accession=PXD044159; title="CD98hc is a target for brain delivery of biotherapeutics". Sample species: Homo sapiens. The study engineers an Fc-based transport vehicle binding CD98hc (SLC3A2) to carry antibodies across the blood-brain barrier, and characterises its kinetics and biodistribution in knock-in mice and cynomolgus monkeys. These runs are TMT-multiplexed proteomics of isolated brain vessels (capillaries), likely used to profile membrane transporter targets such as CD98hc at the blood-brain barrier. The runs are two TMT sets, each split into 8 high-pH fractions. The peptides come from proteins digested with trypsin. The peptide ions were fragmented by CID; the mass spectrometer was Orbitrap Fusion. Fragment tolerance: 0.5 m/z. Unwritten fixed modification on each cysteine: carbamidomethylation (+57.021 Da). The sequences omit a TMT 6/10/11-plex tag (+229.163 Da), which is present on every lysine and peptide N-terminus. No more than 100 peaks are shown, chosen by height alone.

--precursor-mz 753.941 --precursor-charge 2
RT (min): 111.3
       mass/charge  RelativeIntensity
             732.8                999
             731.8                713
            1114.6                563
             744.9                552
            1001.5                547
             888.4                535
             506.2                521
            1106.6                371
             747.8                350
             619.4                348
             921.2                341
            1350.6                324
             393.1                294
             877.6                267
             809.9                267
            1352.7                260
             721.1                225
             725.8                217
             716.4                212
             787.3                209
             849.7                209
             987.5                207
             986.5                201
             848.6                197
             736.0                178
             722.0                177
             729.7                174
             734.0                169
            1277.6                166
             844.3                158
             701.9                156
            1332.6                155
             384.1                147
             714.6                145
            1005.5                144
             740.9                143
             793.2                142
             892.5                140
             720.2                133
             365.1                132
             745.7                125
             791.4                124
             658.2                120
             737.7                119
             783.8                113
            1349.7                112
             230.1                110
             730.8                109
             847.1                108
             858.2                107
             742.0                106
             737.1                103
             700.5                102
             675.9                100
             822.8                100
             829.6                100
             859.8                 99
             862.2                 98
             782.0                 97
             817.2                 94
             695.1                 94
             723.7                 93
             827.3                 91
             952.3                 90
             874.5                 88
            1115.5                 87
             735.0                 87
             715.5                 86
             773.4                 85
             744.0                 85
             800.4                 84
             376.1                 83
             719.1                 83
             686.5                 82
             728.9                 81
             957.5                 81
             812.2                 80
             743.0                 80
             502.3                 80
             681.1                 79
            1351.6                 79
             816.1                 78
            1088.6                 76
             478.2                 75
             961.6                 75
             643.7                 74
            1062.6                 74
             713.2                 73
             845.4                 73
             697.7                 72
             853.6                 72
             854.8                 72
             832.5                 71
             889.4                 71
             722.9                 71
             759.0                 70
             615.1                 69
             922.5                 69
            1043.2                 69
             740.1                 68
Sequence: YLITATLTPER (prob. 99%)
Formula: C66[13C]4H116N15[15N]O20
Theoretical neutral mass: 1505.8656 Da
Intensity explained: 35%
Bond coverage: 9 of 10
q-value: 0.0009
Source protein: EMILIN-2 (EMILIN2, Q9BXX0)
Position in protein: 952-962
Species: Homo sapiens
Order not shown by the fragments: P9-E10
Ions assigned:
  365.1 a1+
  384.1 y3-NH3+
  393.1 b1+
  478.2 a2+
  502.3 y4+
  506.2 b2+
  619.4 b3+
  716.4 y6+
  720.2 b4+
  744.9 precursor-H2O++
  773.4 b5-H2O+
  787.3 y7+
  791.4 b5+
  874.5 b6-H2O+
  888.4 y8+
  889.4 y8+ iso1
  892.5 b6+
  987.5 b7-H2O+
  1001.5 y9+
  1005.5 b7+
  1088.6 b8-H2O+
  1106.6 b8+
  1114.6 y10+
  1115.5 y10+ iso1
  1332.6 b10+